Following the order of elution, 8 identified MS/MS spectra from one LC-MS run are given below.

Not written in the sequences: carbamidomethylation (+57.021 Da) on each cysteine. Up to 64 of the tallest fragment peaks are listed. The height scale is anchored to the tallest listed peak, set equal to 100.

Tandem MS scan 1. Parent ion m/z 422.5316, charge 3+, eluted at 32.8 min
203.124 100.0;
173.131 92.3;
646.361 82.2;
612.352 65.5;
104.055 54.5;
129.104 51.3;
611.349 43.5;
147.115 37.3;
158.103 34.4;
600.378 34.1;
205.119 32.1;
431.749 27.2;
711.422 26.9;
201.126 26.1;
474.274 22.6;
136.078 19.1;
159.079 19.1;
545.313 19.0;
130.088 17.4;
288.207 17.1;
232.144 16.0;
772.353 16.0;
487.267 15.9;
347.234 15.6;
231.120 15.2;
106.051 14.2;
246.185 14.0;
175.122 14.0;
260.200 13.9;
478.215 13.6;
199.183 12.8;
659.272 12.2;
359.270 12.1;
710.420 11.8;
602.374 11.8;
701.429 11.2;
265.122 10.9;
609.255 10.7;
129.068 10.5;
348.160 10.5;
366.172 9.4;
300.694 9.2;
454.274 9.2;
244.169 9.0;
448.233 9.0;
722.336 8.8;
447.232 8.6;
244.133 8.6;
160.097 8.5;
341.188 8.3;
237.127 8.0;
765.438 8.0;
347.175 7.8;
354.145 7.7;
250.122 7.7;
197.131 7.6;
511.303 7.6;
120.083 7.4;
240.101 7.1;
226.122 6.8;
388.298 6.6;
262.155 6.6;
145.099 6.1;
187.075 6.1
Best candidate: DANDKLMMDGR, probable, 90%
Matched peaks: 175.12 -> y(1) +R | 232.14 -> y(2) +G | 347.18 -> y(3) +D | 478.22 -> y(4) +M | 609.26 -> y(5) +M | 722.34 -> y(6) +L | 187.08 -> b(2) +DA | 159.08 -> a(2) | 104.06 -> imm(M)

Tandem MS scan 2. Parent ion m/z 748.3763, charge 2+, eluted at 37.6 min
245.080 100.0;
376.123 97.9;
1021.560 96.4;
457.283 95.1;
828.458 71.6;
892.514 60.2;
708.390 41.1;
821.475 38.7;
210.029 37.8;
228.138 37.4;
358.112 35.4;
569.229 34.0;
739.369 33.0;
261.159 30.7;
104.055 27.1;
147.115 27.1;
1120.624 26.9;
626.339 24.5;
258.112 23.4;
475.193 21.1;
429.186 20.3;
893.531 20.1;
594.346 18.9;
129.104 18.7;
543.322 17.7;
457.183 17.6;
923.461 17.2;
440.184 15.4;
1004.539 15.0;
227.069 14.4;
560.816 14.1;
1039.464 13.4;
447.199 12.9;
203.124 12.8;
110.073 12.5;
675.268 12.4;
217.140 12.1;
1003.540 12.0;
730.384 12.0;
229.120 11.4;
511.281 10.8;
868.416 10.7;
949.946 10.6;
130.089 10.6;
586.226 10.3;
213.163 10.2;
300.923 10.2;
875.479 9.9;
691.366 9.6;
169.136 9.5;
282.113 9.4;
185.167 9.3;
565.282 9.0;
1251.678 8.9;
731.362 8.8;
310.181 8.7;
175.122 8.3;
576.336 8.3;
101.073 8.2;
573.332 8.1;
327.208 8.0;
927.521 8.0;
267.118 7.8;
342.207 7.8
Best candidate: EDMVEAINHPVNK, confident, 99%
Matched peaks: 147.12 -> y(1) +K | 261.16 -> y(2) +N | 457.28 -> y(4) +PV | 594.35 -> y(5) +H | 708.39 -> y(6) +N | 821.48 -> y(7) +I | 892.51 -> y(8) +A | 1021.56 -> y(9) +E | 511.28 -> y(9)²⁺ | 1120.62 -> y(10) +V | 560.82 -> y(10)²⁺ | 1251.68 -> y(11) +M | 626.34 -> y(11)²⁺ | 245.08 -> b(2) +ED | 376.12 -> b(3) +M | 475.19 -> b(4) +V | 1039.46 -> b(9) | 129.10 -> y(1)-H2O | 130.09 -> y(1)-NH3 | 691.37 -> y(6)-NH3 | 875.48 -> y(8)-NH3 | 1003.54 -> y(9)-H2O | 1004.54 -> y(9)-NH3 | 227.07 -> b(2)-H2O | 358.11 -> b(3)-H2O | 457.18 -> b(4)-H2O | 586.23 -> b(5)-H2O | 447.20 -> a(4) | 739.37 -> parent-H2O²⁺ | 228.14 -> internal IN | 229.12 -> internal VE | 104.06 -> imm(M) | 110.07 -> imm(H)

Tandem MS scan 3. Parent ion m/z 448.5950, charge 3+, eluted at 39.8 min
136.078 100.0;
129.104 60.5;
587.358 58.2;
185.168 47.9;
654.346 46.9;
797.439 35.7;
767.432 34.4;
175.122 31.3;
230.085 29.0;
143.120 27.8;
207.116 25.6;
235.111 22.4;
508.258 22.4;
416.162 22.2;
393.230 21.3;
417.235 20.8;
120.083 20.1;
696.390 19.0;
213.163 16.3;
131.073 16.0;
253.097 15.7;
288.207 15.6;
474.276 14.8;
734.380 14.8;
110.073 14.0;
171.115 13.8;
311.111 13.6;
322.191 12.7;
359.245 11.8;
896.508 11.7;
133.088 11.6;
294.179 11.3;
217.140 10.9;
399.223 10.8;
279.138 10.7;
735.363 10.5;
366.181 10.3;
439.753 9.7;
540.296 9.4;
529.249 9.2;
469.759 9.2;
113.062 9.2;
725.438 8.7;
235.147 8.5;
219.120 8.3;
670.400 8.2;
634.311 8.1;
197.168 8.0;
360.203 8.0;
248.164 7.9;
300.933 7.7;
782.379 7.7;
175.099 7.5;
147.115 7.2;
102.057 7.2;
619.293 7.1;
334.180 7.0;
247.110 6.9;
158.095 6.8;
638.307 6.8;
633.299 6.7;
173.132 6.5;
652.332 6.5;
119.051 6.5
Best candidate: LVAYVTGVEHVR isolated at M+1, probable, 90%
Matched peaks: 175.12 -> y(1) +R | 540.30 -> y(4) +EHV | 696.39 -> y(6) +GV | 797.44 -> y(7) +T | 399.22 -> y(7)²⁺ | 896.51 -> y(8) +V | 213.16 -> b(2) +LV | 158.10 -> y(1)-NH3 | 439.75 -> y(8)-H2O²⁺ | 185.17 -> a(2) | 334.18 -> internal VAY | 366.18 -> internal VEH | 102.06 -> imm(E) | 110.07 -> imm(H) | 136.08 -> imm(Y)

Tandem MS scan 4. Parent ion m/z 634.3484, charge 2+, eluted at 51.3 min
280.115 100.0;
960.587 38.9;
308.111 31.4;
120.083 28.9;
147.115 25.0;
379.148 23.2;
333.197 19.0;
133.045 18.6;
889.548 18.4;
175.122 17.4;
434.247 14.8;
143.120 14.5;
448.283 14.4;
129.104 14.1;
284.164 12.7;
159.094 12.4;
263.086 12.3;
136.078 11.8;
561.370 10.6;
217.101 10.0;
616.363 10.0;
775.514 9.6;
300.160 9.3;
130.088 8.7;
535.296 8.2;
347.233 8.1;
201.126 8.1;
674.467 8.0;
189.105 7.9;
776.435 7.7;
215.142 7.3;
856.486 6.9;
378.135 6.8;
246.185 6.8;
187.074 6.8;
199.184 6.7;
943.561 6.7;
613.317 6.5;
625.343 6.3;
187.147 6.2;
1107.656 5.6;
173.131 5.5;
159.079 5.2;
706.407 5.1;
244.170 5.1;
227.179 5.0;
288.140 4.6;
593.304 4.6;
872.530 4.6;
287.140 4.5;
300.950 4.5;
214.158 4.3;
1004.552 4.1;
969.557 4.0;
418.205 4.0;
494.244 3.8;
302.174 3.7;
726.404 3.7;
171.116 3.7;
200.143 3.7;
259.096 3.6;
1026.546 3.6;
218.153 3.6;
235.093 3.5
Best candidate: CFANTLLTTVK, confident, 99%
Matched peaks: 147.12 -> y(1) +K | 246.19 -> y(2) +V | 347.23 -> y(3) +T | 448.28 -> y(4) +T | 561.37 -> y(5) +L | 889.55 -> y(8) +NTL | 960.59 -> y(9) +A | 1107.66 -> y(10) +F | 308.11 -> b(2) +CF | 379.15 -> b(3) +A | 129.10 -> y(1)-H2O | 130.09 -> y(1)-NH3 | 943.56 -> y(9)-NH3 | 133.05 -> a(1) | 280.12 -> a(2) | 625.34 -> parent-H2O²⁺ | 173.13 -> internal TV-CO | 187.15 -> internal TL-CO | 199.18 -> internal LL-CO | 201.13 -> internal TV | 215.14 -> internal TL | 227.18 -> internal LL | 284.16 -> internal TTV-H2O | 287.14 -> internal ANT | 302.17 -> internal TTV | 120.08 -> imm(F)

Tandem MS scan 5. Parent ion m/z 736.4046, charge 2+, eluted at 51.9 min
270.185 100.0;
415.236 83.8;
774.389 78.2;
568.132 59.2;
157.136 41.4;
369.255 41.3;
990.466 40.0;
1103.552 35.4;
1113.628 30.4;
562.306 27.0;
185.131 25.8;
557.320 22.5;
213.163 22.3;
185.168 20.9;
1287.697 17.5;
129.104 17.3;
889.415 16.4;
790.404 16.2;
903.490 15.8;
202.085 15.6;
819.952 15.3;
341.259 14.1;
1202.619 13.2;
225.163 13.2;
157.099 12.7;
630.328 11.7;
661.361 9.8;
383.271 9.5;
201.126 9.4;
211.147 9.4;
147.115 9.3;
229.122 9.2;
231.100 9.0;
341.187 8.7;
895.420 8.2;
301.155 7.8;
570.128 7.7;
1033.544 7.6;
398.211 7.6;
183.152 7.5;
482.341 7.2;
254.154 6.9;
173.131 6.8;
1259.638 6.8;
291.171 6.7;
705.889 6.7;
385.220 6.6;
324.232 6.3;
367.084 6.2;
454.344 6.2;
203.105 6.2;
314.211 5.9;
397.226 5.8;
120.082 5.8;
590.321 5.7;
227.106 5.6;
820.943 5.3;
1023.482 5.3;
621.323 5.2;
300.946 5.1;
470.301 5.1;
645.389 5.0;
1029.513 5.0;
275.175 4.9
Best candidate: GVIVLTDPDFPGNK, confident, 99%
Matched peaks: 147.12 -> y(1) +K | 415.24 -> y(4) +PGN | 562.31 -> y(5) +F | 774.39 -> y(7) +PD | 889.42 -> y(8) +D | 990.47 -> y(9) +T | 1103.55 -> y(10) +L | 1202.62 -> y(11) +V | 157.10 -> b(2) +GV | 270.19 -> b(3) +I | 369.26 -> b(4) +V | 482.34 -> b(5) +L | 301.16 -> y(3)-NH3 | 397.23 -> y(4)-H2O | 398.21 -> y(4)-NH3 | 129.10 -> a(2) | 341.26 -> a(4) | 454.34 -> a(5) | 185.17 -> internal VI-CO | 213.16 -> internal VI | 314.21 -> internal VLT | 120.08 -> imm(F)
Another precursor seems to contribute: AISSPLLEASIDGAK (2+), giving 185.13 -> b(2) | 275.18 -> y(3) | 590.32 -> y(6) | 661.36 -> y(7) | 790.40 -> y(8) | 903.49 -> y(9) | 1113.63 -> y(11) | 1287.70 -> y(13)

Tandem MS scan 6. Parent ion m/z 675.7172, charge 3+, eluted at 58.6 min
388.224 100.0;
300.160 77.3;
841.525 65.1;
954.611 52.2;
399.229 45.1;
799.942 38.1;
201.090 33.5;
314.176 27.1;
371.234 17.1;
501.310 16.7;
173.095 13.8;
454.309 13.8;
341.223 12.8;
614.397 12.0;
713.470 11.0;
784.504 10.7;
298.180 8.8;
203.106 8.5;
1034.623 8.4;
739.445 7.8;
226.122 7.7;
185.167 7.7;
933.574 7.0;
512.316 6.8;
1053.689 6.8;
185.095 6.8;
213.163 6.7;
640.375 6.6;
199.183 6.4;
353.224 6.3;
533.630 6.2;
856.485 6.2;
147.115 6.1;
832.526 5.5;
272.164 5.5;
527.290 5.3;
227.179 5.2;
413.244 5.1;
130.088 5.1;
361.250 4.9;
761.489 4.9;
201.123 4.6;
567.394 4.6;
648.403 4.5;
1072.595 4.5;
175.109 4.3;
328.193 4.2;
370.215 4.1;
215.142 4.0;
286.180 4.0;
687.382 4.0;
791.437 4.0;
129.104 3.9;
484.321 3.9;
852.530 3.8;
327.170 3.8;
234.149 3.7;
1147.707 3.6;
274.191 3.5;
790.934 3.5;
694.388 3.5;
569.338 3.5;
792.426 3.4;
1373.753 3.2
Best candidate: AEILPQTSLHQLFADTLK, probable, 90%
Matched peaks: 147.12 -> y(1) +K | 361.25 -> y(3) +TL | 694.39 -> y(6) +FAD | 1072.60 -> y(9) +HQL | 1373.75 -> y(12) +TSL | 687.38 -> y(12)²⁺ | 799.94 -> y(14)²⁺ +PQ | 856.49 -> y(15)²⁺ +L | 201.09 -> b(2) +AE | 314.18 -> b(3) +I | 129.10 -> y(1)-H2O | 130.09 -> y(1)-NH3 | 790.93 -> y(14)-H2O²⁺ | 173.10 -> a(2) | 286.18 -> a(3) | 791.44 -> y(14)-H2O²⁺ 13C

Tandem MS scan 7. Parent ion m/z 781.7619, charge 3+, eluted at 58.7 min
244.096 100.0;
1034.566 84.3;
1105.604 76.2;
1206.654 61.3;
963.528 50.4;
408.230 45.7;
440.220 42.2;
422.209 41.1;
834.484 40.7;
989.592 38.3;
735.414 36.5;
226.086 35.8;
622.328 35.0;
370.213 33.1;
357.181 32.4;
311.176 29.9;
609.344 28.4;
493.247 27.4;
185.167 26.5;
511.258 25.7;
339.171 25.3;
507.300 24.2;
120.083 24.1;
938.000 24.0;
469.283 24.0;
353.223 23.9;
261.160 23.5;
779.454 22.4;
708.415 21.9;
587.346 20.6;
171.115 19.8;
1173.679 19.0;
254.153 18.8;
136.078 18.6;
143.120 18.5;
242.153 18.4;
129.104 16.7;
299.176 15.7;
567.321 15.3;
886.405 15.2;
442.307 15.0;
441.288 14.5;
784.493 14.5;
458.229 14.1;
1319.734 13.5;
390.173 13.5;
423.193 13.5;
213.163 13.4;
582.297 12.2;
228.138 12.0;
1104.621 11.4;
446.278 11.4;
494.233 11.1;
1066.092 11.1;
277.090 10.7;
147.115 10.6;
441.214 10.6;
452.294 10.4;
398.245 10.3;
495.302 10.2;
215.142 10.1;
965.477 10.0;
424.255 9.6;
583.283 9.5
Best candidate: AVAAGVPGVVVDGM[Oxidation]DPLAVYAVTR, probable, 90%
Matched peaks: 446.28 -> y(4) | 609.34 -> y(5) +Y | 708.42 -> y(6) +V | 779.45 -> y(7) +A | 989.59 -> y(9) +PL | 495.30 -> y(9)²⁺ | 1104.62 -> y(10) +D | 938.00 -> y(18)²⁺ | 171.12 -> b(2) +AV | 242.15 -> b(3) +A | 370.21 -> b(5) +AG | 469.28 -> b(6) +V | 143.12 -> a(2) | 441.29 -> a(6) | 136.08 -> imm(Y)
Another precursor seems to contribute: ENLTAAEVIDVFNK (2+), giving 147.12 -> y(1) | 244.10 -> b(2) | 261.16 -> y(2) | 357.18 -> b(3) | 408.23 -> y(3) | 458.23 -> b(4) | 507.30 -> y(4) | 622.33 -> y(5) | 735.41 -> y(6) | 834.48 -> y(7) | 963.53 -> y(8) | 1034.57 -> y(9) | 1105.60 -> y(10) | 1206.65 -> y(11) | 1319.73 -> y(12)

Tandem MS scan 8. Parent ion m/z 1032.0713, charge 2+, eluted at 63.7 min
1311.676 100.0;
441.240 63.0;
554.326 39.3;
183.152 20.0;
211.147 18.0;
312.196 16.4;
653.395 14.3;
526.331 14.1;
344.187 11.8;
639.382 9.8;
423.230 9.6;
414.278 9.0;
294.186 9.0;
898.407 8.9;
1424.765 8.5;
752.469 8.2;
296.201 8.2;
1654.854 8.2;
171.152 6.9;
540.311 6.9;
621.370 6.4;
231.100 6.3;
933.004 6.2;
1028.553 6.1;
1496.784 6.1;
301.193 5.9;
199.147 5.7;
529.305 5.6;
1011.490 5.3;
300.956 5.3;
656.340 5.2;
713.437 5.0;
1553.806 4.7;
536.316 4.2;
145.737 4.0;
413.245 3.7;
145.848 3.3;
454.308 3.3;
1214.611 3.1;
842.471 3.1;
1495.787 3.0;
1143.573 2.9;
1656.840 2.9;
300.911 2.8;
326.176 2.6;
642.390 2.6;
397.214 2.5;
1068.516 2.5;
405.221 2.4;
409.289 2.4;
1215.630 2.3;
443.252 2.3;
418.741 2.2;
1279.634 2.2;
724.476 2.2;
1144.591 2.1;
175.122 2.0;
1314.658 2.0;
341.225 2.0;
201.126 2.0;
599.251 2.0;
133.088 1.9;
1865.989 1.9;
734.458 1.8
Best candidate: VVPITEIPADWEALDIGPK, confident, 99%
Matched peaks: 301.19 -> y(3) +GPK | 414.28 -> y(4) +I | 529.31 -> y(5) +D | 642.39 -> y(6) +L | 713.44 -> y(7) +A | 842.47 -> y(8) +E | 1028.55 -> y(9) +W | 1143.57 -> y(10) +D | 1214.61 -> y(11) +A | 1311.68 -> y(12) +P | 656.34 -> y(12)²⁺ | 1424.77 -> y(13) +I | 1553.81 -> y(14) +E | 1654.85 -> y(15) +T | 933.00 -> y(17)²⁺ +PI | 199.15 -> b(2) +VV | 296.20 -> b(3) +P | 409.29 -> b(4) +I | 639.38 -> b(6) +TE | 752.47 -> b(7) +I | 621.37 -> b(6)-H2O | 734.46 -> b(7)-H2O | 171.15 -> a(2) | 183.15 -> internal PI-CO | 211.15 -> internal PI | 231.10 -> internal TE | 294.19 -> internal PIT-H2O | 312.20 -> internal PIT | 326.18 -> internal ITE-H2O | 344.19 -> internal ITE | 397.21 -> internal IPAD | 413.25 -> internal ALDI | 441.24 -> internal PITE | 554.33 -> internal PITEI | 599.25 -> internal PADWE

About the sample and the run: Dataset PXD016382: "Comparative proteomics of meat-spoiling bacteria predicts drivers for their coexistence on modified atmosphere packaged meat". Sample details: material: bacterial cells; medium: meat simulation medium; time: exponential growth phase. The peptides come from proteins digested with trypsin. These are HCD spectra acquired on Q Exactive HF-X.